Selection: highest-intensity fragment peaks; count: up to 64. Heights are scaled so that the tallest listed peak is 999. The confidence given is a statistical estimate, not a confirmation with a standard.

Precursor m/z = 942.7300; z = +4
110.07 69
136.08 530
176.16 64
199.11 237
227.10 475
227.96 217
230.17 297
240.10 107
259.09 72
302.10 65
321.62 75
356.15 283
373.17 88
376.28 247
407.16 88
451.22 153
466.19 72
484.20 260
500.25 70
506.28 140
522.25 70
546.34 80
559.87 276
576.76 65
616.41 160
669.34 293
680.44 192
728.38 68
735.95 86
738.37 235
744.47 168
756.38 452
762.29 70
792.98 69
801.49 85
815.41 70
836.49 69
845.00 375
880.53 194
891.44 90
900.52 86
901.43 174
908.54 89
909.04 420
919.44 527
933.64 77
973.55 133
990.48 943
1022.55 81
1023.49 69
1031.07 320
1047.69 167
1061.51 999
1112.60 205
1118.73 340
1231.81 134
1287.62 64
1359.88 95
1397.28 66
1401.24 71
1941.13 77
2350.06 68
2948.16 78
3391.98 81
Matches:
  [+229.1629]-EFYSYAAPEEQYDEGASNQQIANSLK[+229.1629]K[+229.1629] - 0.99
Mods: a TMT 6/10/11-plex tag on the N-terminus, a TMT 6/10/11-plex tag on K26 and a TMT 6/10/11-plex tag on K27
Theoretical neutral mass: 3766.8935 Da
Cleavages seen: 20 of 26
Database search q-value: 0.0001
Source protein: RE49895p (TwdlD, Q9VBD2)
Taxon: Drosophila melanogaster
Measured neutral mass: 3766.891 Da
Order not shown by the fragments: E1-F2, P8-E9, E10-Q11, N23-K26
Peak labels:
136.08 → immonium Y
199.11 → PE-CO internal
227.10 → PE internal
230.17 → tag ion
259.09 → EE internal
302.10 → DEG internal
356.15 → PEE internal
376.28 → y1+
407.16 → QYD internal
484.20 → PEEQ internal
506.28 → b2+
559.87 → y6++
616.41 → y7++
669.34 → b3+
680.44 → y8++
728.38 → a4+
735.95 → y9-NH3++
738.37 → b4-H2O+
744.47 → y9++
756.38 → b4+
762.29 → PEEQYD internal
792.98 → y10-NH3++
801.49 → y10++
836.49 → y11-NH3++
845.00 → y11++
880.53 → y12++
891.44 → a5+
900.52 → y13-NH3++
901.43 → b5-H2O+
909.04 → y13++
919.44 → b5+
973.55 → y14++
990.48 → b6+
1022.55 → y15-NH3++
1031.07 → y15++
1047.69 → y5+
1061.51 → b7+
1112.60 → y16++
1118.73 → y6+
1231.81 → y7+
1287.62 → b9+
1359.88 → y8+

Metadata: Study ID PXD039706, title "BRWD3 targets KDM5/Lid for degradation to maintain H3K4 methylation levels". Organism: Drosophila melanogaster. Recorded for this sample: material: embryos; time: 18-24 h after egg laying; extract: anti-HA immunoprecipitation; mixed conditions: BRWD3-HA IP and Oregon-R control IP, 3 replicates each. Cleaved with trypsin. Instrument and fragmentation method: Orbitrap Fusion, HCD.